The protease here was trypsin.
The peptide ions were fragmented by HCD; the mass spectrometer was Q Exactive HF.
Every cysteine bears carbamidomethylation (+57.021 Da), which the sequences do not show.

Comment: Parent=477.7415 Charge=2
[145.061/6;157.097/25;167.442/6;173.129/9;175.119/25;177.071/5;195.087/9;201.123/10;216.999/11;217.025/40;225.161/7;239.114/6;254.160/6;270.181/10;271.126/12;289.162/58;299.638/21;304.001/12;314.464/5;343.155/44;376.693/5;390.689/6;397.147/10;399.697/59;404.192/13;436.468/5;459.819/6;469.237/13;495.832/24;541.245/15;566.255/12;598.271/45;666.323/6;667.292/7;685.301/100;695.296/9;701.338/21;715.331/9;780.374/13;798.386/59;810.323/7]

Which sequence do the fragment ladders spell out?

A precursor at m/z 477.7415 with charge 2+ means a neutral mass of 953.468 Da.

y ladder from the C-terminus, baseline water + proton = 19.018:
y1 175.119: +156.101 = R
y2 289.162: +114.043 = N
y3 404.192: +115.030 = D
y4 541.245: +137.053 = H
y5 598.271: +57.026 = G
y6 685.301: +87.030 = S
y7 798.386: +113.085 = L/I
The gap from the last y ion to the whole peptide (MH+) is 156.09, which corresponds to tentatively R, or G + V, order unknown

b-ion ladder, read starting at the N-terminus, from a single proton (1.007):
b(n) 157.097: +156.090 = tentatively R, or G + V, order unknown
b(n) 270.181: +113.084 = L/I
b(n) 666.323: +396.142 = a stretch that the mass alone does not identify
b(n) 780.374: +114.051 = N
Last b -> MH+ - H2O (whole peptide): 156.09 = R

Sequence with mass gaps: [156.090]LSGHDNR. L = Leu or Ile.

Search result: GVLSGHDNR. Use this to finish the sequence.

Gap 156.090 -> GV (156.090)
Its calculated mass is 953.468 Da, and the precursor gives 953.468.

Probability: 99%
Explained peaks:
145.061,SG internal
157.097,b_2+
173.129,LS-CO internal
175.119,y_1+
195.087,GH internal
201.123,LS internal
270.181,b_3+
271.126,y_4++
289.162,y_2+
299.638,y_5++
343.155,y_6++
390.689,b_8++
397.147,SGHD internal
399.697,y_7++
404.192,y_3+
541.245,y_4+
598.271,y_5+
666.323,b_7+
667.292,y_6-H2O+
685.301,y_6+
780.374,b_8+
798.386,y_7+